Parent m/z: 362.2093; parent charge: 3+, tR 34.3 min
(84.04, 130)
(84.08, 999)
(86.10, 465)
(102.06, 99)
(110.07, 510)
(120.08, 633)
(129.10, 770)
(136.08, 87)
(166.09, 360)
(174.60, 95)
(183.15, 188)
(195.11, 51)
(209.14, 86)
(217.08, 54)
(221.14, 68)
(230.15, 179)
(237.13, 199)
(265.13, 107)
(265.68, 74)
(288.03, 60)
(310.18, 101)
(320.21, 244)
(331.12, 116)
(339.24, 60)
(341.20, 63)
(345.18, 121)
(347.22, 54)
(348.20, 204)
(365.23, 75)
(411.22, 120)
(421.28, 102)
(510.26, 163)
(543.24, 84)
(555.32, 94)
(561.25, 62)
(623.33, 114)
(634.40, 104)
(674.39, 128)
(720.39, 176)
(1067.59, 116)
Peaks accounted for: 166.09 y1 +F, 510.26 y4 +KSE, 623.33 y5 +I, 720.39 y6 +P, 365.23 b3 +KVH, 347.22 b3-H2O, 348.20 b3-NH3, 174.60 b3-NH3^2+, 339.24 int(PIK), 345.18 int(KSE), 84.04 Imm-E-H2O, 84.08 Imm-K-NH3, 86.10 Imm-L/I, 102.06 Imm-E, 110.07 Imm-H, 120.08 Imm-F
Top candidate: KVHPIKSEF
Reliability: 99%
Elemental formula: C51H81N13O13
Mass error: -1.5 ppm
Explained intensity: 57%
Bond coverage: 4 of 8
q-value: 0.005
Protein: ARF GTPase-activating protein GIT1 (GIT1, Q9Y2X7)
Protein's organism: Homo sapiens
Stretches of unproven order: K1-H3, K6-E8

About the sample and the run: Sampled organism(s): Homo sapiens. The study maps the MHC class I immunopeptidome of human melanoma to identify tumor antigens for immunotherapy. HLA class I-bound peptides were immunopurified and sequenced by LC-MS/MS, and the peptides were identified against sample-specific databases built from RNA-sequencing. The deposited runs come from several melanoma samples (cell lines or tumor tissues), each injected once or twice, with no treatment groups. Sample conditions: extract: MHC class I immunoprecipitated peptides. Enzyme: none (no digestion step). Instrument of acquisition: orbitrap.